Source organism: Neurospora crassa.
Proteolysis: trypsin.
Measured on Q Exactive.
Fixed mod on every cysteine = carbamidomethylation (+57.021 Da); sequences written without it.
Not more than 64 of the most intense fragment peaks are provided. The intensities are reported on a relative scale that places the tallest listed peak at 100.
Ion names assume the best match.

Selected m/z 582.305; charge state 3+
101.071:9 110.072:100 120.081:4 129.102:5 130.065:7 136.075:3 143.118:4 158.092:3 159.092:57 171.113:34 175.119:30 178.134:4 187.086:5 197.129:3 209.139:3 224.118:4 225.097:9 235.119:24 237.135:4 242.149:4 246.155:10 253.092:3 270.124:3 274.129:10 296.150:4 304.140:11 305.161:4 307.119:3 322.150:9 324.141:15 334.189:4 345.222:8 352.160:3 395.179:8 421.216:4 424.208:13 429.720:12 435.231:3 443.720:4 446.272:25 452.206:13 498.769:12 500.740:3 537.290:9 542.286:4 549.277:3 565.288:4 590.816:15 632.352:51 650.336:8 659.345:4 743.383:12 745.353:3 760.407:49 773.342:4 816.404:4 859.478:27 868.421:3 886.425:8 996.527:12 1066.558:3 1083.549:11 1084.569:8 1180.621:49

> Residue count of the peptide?
15 amino acid residues.

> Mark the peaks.
175.119 (y1 +R); 246.155 (y2 +A); 345.222 (y3 +V); 446.272 (y4 +T); 632.352 (y5 +W); 760.407 (y6 +Q); 859.478 (y7 +V); 996.527 (y8 +H); 498.769 (y8^2+); 1083.549 (y9 +S); 542.286 (y9^2+); 1180.621 (y10 +P); 590.816 (y10^2+); 659.345 (y11^2+ +H); 816.404 (y14^2+ +GAW); 171.113 (b2 +IG); 242.149 (b3 +A); 565.288 (b5 +WH); 886.425 (b8 +PSH); 443.720 (b8^2+); 158.092 (y1-NH3); 743.383 (y6-NH3); 1066.558 (y9-NH3); 650.336 (y11-H2O^2+); 868.421 (b8-H2O); 143.118 (a2); 537.290 (a5); 209.139 (int HV-CO); 225.097 (int SH); 235.119 (int HP); 237.135 (int HV); 304.140 (int HPS-H2O); 322.150 (int HPS); 395.179 (int AWH); 421.216 (int PSHV); 452.206 (int GAWH); 549.277 (int PSHVQ); 101.071 (imm. Q); 110.072 (imm. H); 159.092 (imm. W)

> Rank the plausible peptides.
IGAWHPSHVQWTVAR [almost certain]